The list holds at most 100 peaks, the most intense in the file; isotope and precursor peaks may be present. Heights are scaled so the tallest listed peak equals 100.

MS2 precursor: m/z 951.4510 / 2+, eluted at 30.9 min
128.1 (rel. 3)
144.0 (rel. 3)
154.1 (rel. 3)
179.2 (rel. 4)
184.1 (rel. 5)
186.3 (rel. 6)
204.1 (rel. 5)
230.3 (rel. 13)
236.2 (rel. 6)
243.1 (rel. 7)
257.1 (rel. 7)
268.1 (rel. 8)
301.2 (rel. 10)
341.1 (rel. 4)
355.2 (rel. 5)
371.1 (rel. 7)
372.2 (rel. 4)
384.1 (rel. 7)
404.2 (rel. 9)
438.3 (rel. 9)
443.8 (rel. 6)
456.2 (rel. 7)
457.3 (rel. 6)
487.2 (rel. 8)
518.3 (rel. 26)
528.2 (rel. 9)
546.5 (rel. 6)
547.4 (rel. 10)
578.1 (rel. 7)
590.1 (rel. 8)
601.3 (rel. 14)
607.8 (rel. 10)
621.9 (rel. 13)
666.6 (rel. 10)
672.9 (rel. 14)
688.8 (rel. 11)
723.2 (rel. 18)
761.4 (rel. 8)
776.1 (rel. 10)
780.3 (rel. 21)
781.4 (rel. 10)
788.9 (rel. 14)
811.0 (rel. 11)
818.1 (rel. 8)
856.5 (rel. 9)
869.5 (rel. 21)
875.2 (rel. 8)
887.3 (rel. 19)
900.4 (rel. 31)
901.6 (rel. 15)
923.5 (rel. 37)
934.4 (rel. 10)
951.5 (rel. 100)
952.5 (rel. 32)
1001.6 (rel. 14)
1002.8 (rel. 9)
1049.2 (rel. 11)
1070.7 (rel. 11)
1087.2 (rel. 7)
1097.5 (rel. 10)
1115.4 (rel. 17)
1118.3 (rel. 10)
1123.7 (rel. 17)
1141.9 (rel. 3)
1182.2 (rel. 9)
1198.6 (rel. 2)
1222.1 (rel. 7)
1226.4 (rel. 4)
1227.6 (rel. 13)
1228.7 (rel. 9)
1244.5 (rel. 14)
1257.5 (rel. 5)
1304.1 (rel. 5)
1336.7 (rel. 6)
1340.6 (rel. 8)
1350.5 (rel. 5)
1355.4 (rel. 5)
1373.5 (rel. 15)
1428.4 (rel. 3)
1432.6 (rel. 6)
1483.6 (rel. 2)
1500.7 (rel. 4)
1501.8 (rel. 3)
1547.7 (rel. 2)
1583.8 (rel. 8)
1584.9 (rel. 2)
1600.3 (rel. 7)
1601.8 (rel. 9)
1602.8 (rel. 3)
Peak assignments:
- b2-H2O, 184.1
- b3, 301.2
- b4-H2O, 384.1
- y3, 404.2
- y4, 518.3
- y8, 900.4
- y8 M+1, 901.6
- y9, 1001.6
- y10-H2O, 1097.5
- y10, 1115.4
- y11, 1244.5
- y13-NH3, 1483.6
- y13, 1500.7
- y13 M+1, 1501.8
- y14-H2O, 1583.8
- y14, 1601.8
- y14 M+1, 1602.8
Proposed peptide: NSVTQQENTGPDINTQR
Estimated confidence: 0.99
Precursor error: -0.0 ppm
Share of listed intensity explained: 20%
Backbone bonds with an ion: 8 of 16
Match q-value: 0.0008
Source protein: Selenoprotein T2 (selenot2, Q502K9)
Residues: 29-45
Species: Danio rerio

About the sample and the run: The analysed material came from Danio rerio. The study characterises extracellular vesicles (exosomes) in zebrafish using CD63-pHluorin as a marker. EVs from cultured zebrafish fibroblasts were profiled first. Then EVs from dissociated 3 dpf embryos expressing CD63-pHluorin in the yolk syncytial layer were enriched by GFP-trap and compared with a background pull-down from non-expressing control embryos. Embryos dissociated with collagenase I; exosomes isolated from supernatant by ultracentrifugation; GFP-trap enrichment; nanoLC C18 100 min gradient on Orbitrap Fusion, HCD with ion trap MS2. Proteolytic enzyme: trypsin. Instrument: LTQ Orbitrap (fragmentation by HCD). Expect fragment mass errors of up to 0.5 m/z.